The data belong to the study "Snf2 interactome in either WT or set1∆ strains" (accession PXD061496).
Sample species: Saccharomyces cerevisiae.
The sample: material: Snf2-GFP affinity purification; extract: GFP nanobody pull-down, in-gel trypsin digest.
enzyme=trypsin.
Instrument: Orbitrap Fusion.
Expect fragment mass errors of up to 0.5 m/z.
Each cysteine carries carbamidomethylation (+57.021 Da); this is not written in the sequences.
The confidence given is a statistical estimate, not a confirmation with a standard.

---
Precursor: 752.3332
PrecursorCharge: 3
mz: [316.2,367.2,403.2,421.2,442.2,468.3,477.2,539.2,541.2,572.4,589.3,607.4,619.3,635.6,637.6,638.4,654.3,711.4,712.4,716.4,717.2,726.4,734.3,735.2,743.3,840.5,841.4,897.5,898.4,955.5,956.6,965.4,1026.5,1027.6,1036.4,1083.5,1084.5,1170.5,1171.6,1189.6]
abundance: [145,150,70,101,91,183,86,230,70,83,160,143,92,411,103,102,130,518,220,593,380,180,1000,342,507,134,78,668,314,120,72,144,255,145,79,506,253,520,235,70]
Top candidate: IAKEPSVDN[Deamidated]ESEDM[Oxidation]SDSKQ[Deamidated]K - 0.25
Explained peaks:
| m/z | ion |
|---|---|
| 1036.4 | y18 2+ |
| 442.2 | b4 |
| 539.2 | b5 +P |
| 589.3 | y5-NH3 |
| 421.2 | y7 2+ or b8 2+ |
| 840.5 | b8 or y7 |
| 955.5 | y8 or b9 |
| 1084.5 | y9 or b10 |